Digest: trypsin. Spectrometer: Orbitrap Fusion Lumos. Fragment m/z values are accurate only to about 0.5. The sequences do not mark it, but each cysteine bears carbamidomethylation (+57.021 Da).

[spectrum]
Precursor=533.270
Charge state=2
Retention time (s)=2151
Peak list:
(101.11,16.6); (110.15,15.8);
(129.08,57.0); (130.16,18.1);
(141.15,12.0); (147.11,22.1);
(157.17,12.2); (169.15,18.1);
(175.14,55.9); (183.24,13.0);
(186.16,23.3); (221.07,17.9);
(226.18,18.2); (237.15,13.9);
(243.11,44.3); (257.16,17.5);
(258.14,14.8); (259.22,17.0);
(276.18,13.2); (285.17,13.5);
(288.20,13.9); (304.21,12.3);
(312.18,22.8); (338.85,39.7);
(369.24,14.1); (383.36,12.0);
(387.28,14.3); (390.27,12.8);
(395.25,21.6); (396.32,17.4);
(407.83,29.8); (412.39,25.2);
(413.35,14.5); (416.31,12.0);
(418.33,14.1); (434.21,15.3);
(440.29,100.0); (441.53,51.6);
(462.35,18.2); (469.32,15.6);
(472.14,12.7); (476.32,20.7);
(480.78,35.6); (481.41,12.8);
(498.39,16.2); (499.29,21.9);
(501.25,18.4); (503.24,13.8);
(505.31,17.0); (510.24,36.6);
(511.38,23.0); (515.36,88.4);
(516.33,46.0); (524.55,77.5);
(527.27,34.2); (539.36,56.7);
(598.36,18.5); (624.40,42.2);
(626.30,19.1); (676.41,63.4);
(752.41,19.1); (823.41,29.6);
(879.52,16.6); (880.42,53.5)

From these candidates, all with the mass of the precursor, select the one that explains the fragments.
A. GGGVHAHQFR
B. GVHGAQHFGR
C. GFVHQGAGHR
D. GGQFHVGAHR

D (GGQFHVGAHR). Totals of matched b and y ions: 3 for A, 3 for B, 8 for C and 14 for D.

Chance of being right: 99%
Fragment ions:
175.14 y1
312.18 y2
383.36 y3
440.29 y4
539.36 y5
676.41 y6
338.85 y6(2+)
823.41 y7
412.39 y7(2+)
476.32 y8(2+)
243.11 b3
390.27 b4
527.27 b5
626.30 b6
157.17 y1-18
226.18 b3-17
510.24 b5-17
499.29 a5
598.36 a6
524.55 prec-18(2+)
110.15 imm H